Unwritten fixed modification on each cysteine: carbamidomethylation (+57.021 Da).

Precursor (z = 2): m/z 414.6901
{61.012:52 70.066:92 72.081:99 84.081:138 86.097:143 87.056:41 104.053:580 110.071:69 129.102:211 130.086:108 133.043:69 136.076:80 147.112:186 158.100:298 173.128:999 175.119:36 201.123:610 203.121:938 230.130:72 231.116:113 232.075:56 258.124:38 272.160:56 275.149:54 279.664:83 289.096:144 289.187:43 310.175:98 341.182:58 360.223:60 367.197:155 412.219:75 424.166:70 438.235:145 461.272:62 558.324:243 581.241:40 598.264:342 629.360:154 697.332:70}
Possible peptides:
1. MVCAGYK	99%
Modifications: only the fixed ones
Formula: C35H57N9O10S2
Precursor mass error: -1.6 ppm
Backbone bonds with an ion: 6 of 6
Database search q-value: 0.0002
Protein: Plasma kallikrein (KLKB1, P03952)
Protein's organism: Homo sapiens
Precursor neutral mass: 827.366 Da
Stretches of unproven order: none
Marked peaks: 147.112 = y1 | 310.175 = y2 | 367.197 = y3 | 438.235 = y4 | 598.264 = y5 | 697.332 = y6 | 231.116 = b2 | 129.102 = y1-H2O | 130.086 = y1-NH3 | 581.241 = y5-NH3 | 203.121 = a2 | 232.075 = internal-CA | 289.096 = internal-CAG | 72.081 = imm V | 84.081 = imm K-NH3 | 104.053 = imm M | 133.043 = imm C(cam) | 136.076 = imm Y
Further peaks fit a co-eluting peptide: SLAPTAAAK [z=2] - 201.123 = b2 | 272.160 = b3 | 289.187 = y3 | 360.223 = y4 | 461.272 = y5 | 558.324 = y6 | 629.360 = y7

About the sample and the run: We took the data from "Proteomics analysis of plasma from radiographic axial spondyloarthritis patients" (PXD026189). The sample analysed here came from Homo sapiens. Sample conditions: material: depleted plasma; treatment: adalimumab; clinical group: axial spondyloarthritis, non-responder. Proteins were digested with trypsin. Note that the instrument was Q Exactive HF.